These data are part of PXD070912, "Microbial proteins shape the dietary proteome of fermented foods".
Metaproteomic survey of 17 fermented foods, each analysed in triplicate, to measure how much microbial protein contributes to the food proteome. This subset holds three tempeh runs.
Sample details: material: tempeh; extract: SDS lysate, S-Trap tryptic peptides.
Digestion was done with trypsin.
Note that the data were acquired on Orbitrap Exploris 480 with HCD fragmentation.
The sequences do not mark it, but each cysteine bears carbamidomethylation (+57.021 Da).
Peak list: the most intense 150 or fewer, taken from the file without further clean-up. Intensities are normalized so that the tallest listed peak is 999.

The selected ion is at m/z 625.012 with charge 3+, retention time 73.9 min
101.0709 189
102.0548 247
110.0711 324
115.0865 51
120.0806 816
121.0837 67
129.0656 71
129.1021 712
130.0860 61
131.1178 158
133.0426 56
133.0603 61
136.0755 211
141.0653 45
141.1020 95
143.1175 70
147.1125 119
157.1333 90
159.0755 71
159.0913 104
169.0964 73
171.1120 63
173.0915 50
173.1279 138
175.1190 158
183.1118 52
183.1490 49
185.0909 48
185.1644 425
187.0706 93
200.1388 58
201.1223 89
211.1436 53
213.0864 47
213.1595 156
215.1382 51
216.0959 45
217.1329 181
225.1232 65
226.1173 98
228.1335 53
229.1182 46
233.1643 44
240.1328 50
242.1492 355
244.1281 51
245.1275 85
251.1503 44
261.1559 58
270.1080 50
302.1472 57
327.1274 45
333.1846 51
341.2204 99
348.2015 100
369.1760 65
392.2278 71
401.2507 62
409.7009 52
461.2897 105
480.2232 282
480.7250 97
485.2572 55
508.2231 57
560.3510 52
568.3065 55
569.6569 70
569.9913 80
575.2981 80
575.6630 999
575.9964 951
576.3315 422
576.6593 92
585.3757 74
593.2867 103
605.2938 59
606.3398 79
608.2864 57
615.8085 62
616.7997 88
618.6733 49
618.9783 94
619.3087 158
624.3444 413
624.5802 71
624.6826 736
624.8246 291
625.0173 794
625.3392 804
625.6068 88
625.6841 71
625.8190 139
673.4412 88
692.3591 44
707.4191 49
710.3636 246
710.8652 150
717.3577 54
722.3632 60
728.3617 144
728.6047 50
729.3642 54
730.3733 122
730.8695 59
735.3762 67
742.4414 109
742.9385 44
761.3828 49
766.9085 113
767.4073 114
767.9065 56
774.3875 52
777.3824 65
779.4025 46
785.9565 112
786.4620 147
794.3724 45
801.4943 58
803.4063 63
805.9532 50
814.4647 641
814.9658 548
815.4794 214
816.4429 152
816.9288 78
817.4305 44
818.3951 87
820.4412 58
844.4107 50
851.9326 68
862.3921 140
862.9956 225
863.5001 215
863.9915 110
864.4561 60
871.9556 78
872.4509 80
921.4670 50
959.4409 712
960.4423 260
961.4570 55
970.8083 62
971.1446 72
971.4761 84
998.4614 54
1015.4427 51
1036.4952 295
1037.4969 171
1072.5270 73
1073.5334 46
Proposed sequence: IQVIPLHLPPGDTSTER
Confidence: 0.99
Lower-ranked matches: none close
Formula: C83H137N23O26
Cleavages seen: 9 of 16
Neutral mass: 1872.014 Da
Marked peaks:
101.07,immonium Q
102.05,immonium E
110.07,immonium H
175.12,y1
225.12,b2-NH3
242.15,b2
270.11,internal PGD
341.22,b3
348.20,internal PLH
401.25,b7²⁺
461.29,internal IPLH
480.22,y9²⁺
480.73,y9²⁺ 13C
593.29,y5
605.29,y11²⁺
710.36,y13²⁺
710.87,y13²⁺ 13C
766.91,y14²⁺
767.41,y14²⁺ 13C
767.91,y14²⁺ 13C2
801.49,b7
816.44,y15²⁺
862.39,y8
871.96,y16-NH3²⁺
872.45,y16-NH3²⁺ 13C
959.44,y9
960.44,y9 13C
1072.53,y10
1073.53,y10 13C